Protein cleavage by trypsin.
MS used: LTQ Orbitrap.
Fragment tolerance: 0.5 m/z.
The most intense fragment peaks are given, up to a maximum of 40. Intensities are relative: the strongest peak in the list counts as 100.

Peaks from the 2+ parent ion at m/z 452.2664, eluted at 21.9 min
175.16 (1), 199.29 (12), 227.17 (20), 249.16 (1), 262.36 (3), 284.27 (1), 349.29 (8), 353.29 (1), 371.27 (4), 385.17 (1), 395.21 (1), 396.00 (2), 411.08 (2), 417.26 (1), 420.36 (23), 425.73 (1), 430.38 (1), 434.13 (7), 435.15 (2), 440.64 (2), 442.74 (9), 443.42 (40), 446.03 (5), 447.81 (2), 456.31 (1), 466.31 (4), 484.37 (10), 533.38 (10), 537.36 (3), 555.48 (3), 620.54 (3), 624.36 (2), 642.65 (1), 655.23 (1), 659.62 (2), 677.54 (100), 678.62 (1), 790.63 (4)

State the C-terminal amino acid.
R, that is, arginine.

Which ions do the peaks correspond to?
[(199.29, "a2+"), (227.17, "b2+"), (262.36, "y2+"), (349.29, "y3+"), (371.27, "b4+"), (396.00, "y8++"), (420.36, "y4+"), (443.42, "precursor-H2O++"), (466.31, "b5-H2O+"), (484.37, "b5+"), (533.38, "y5+"), (537.36, "b6-H2O+"), (555.48, "b6+"), (620.54, "y6+"), (659.62, "y7-H2O+"), (677.54, "y7+"), (678.62, "y7+ iso1"), (790.63, "y8+")]

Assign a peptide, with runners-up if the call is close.
ILGSLASSR (99%)

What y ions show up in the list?
y2, y3, y4, y5, y6, y7 and y8.

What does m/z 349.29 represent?
Identity of m/z 349.29: y3+ - the last 3 residues (SSR), charge 1+.

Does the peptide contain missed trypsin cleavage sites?
Count: 0.